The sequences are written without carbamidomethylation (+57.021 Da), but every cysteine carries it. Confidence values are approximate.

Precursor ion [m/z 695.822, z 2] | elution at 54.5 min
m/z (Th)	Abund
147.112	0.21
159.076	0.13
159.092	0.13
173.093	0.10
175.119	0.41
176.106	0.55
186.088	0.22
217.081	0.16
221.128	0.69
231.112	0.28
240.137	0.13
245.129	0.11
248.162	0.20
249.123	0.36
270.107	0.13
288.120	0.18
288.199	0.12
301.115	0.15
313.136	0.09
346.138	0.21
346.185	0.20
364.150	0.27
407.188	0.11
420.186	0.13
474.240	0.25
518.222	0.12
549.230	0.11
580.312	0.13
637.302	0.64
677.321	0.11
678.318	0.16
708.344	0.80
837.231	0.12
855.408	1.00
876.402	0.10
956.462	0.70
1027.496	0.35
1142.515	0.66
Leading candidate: FTDATFAYQGGGR
Probability correct: 99%
Mods: none; Formula: C62H87N17O20; Intensity explained: 75%; Bonds covered: 9 of 12; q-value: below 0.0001; Residues whose order the peaks leave open: F1-T2
Peak assignments: 855.41 -> y8, 708.34 -> y7, 956.46 -> y9, 221.13 -> a2, 1142.52 -> y11, 637.30 -> y6, 175.12 -> y1, 249.12 -> b2, 1027.50 -> y10, 231.11 -> b2-H2O, 364.15 -> b3, 474.24 -> y5, 186.09 -> QG internal, 346.14 -> b3-H2O, 346.19 -> y4, 288.12 -> TDA internal, 217.08 -> TD internal, 420.19 -> AYQG internal, 270.11 -> TDA-H2O internal, 518.22 -> b5-H2O, 173.09 -> AT internal

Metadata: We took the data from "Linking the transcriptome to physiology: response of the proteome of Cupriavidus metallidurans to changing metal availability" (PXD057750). The origin of the sample is Cupriavidus metallidurans CH34. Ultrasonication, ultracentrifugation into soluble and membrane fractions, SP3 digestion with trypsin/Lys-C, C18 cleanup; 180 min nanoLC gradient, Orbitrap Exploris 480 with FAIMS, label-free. Recorded for this sample: medium: Tris-buffered mineral salt medium with sodium gluconate. Enzyme: trypsin. Instrument: Orbitrap Exploris 480, HCD.